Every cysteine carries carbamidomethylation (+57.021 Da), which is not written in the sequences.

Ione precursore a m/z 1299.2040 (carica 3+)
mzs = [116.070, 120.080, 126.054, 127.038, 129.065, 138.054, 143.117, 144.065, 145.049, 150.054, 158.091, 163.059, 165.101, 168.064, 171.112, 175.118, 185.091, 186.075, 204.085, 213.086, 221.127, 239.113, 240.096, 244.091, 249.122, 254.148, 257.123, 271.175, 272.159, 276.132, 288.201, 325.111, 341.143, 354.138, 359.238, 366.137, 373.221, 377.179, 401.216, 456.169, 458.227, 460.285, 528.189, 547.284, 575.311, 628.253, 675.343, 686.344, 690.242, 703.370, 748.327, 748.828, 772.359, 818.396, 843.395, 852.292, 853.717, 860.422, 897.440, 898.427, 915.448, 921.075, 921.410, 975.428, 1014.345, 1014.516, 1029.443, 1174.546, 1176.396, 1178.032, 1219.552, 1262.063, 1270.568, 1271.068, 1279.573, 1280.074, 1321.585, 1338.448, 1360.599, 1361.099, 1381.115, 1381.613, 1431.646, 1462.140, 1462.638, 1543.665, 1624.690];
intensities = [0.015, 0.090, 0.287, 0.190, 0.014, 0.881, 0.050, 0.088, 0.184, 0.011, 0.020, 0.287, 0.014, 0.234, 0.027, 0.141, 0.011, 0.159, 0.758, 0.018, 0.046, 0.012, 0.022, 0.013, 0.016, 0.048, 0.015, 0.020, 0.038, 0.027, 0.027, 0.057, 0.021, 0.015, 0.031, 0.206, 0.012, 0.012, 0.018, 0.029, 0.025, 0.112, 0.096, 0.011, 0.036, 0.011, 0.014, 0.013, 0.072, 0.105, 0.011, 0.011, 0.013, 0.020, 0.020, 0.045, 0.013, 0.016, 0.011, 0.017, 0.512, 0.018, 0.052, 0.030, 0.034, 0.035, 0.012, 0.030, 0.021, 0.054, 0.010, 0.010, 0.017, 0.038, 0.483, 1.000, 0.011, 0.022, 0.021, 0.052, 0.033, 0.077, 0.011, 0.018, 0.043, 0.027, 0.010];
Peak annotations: 175.12 is y1+ +R | 288.20 is y2+ +I | 359.24 is y3+ +A | 460.29 is y4+ +T | 575.31 is y5+ +D | 703.37 is y6+ +Q | 818.40 is y7+ +D | 915.45 is y8+ +P | 458.23 is y8++ | 1014.52 is y9+ +V | 1174.55 is y10+ +C | 1321.59 is y11+ +M(+15.99) | 748.33 is y13++ +SS | 171.11 is b2+ +GL | 272.16 is b3+ +T | 547.28 is b5+ +FQ | 675.34 is b6+ +Q | 860.42 is b8+ +NA | 158.09 is y1-NH3+ | 271.18 is y2-NH3+ | 686.34 is y6-NH3+ | 897.44 is y8-H2O+ | 898.43 is y8-NH3+ | 1431.65 is y13-CH4SO+ | 254.15 is b3-H2O+ | 401.22 is b4-H2O+ | 772.36 is b7-NH3+ | 843.40 is b8-NH3+ | 143.12 is a2+ | 138.05 is oxonium HexNAc fragment | 144.07 is oxonium HexNAc fragment | 168.06 is oxonium HexNAc-2H2O | 186.08 is oxonium HexNAc-H2O | 204.09 is oxonium HexNAc | 366.14 is oxonium HexHexNAc | 528.19 is oxonium Hex2HexNAc | 921.08 is Y2+++ | 1178.03 is Y0++ | 1279.57 is Y1++ | 1381.12 is Y2++ | 1462.14 is Y3++ | 185.09 is int PD-CO | 213.09 is int PD | 221.13 is int TF-CO | 244.09 is int DQ | 249.12 is int TF | 257.12 is int QQ | 276.13 is int FQ | 341.14 is int PDQ | 377.18 is int TFQ | 456.17 is int PDQD | 628.25 is int PDQDTA | 120.08 is immonium F | 748.83 is y13++ isotope | 921.41 is Y2+++ isotope | 1280.07 is Y1++ isotope | 1381.61 is Y2++ isotope | 1462.64 is Y3++ isotope
Assignment: GLTFQQN(+1540.53)ASSM(+15.99)CVPDQDTAIR - 0.90
Molecular formula: C154H251N31O81S2
Calculated mass: 3894.5916 Da
Share of listed intensity explained: 79%
Backbone bonds with an ion: 16 of 20
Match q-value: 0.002

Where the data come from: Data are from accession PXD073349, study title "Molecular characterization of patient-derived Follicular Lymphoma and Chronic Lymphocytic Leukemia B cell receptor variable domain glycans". Taxon: Homo sapiens. Gel bands reduced (DTT), alkylated (iodoacetamide), in-gel trypsin digestion, optionally followed by endo Glu-C; C18 nanoHPLC (50 cm) coupled to Orbitrap Exploris 480, DDA Top20 HCD with HexNAc oxonium (204.087) triggered stepped-energy MS2. Sample details: material: B cell receptor immunoglobulin (gel band); isotype: IgM. Protein cleavage by trypsin. The peptides were measured on Orbitrap Exploris 480.